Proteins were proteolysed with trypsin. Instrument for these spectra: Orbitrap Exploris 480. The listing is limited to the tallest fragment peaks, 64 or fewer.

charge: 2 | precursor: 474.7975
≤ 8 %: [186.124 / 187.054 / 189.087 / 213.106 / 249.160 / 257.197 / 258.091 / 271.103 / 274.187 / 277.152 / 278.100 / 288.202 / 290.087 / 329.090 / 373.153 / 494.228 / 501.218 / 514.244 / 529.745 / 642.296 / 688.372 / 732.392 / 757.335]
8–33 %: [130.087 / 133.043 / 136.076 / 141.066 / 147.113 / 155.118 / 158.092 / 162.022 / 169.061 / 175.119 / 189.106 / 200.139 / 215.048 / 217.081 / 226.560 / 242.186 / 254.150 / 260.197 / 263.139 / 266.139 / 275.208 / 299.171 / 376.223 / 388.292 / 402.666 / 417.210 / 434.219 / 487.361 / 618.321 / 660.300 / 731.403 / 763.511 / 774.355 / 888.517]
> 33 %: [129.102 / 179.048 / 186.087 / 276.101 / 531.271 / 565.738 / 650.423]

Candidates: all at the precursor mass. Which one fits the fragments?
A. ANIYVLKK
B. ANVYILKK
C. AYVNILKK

A

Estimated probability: 99%
Assigned peaks: y1-H2O 129.102, y1-NH3 130.087, imm Y 136.076, y1 147.113, a2 158.092, b2-NH3 169.061, b2 186.087, y2-H2O 257.197, y2 275.208, b3 299.171, int(IYV) 376.223, y3 388.292, y4 487.361, y5 650.423, y6 763.511